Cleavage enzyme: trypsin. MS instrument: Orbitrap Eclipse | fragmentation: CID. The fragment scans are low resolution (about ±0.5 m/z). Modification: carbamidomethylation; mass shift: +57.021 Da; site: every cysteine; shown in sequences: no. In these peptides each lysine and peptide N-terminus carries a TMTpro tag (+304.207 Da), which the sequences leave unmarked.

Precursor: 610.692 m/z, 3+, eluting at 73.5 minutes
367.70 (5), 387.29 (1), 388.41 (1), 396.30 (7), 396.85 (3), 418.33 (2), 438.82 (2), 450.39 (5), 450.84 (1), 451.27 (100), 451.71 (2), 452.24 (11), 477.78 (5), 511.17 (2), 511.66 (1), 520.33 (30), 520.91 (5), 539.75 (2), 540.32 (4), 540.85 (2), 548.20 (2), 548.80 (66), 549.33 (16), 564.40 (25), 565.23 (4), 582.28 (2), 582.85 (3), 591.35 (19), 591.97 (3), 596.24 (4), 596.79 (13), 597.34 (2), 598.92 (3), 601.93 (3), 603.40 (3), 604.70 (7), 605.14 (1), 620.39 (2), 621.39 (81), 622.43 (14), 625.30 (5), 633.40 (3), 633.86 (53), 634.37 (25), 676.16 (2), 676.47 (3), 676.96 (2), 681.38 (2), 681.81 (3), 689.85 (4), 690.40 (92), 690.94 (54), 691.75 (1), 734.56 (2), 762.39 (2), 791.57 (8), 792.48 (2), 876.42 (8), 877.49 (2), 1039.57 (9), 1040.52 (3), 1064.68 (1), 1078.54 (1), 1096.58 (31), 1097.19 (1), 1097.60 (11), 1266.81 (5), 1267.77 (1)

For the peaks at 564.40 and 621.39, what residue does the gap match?
Delta = 56.99; match: glycine (G) (residue mass 57.02).

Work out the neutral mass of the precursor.
1829.054 Da. Working: subtract the proton mass 1.00728 from the m/z, then multiply by 3.

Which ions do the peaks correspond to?
396.30 is y5++; 418.33 is b1+; 438.82 is b5++; 451.27 is y1+; 477.78 is y6++; 520.33 is b6++; 548.80 is b7++; 564.40 is y2+; 565.23 is y2+ isotope; 596.79 is b8-H2O++ or b8-NH3++; 603.40 is y3-H2O+; 621.39 is y3+; 622.43 is y3+ isotope; 633.40 is b3+; 633.86 is b9++; 681.38 is b10-H2O++; 690.40 is b10++; 734.56 is y4+; 791.57 is y5+; 792.48 is y5+ isotope; 876.42 is b5+; 877.49 is b5+ isotope; 1039.57 is b6+; 1040.52 is b6+ isotope; 1096.58 is b7+; 1266.81 is b9+; 1267.77 is b9+ isotope

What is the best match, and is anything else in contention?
{"LTNENYGIGIK": "99%"}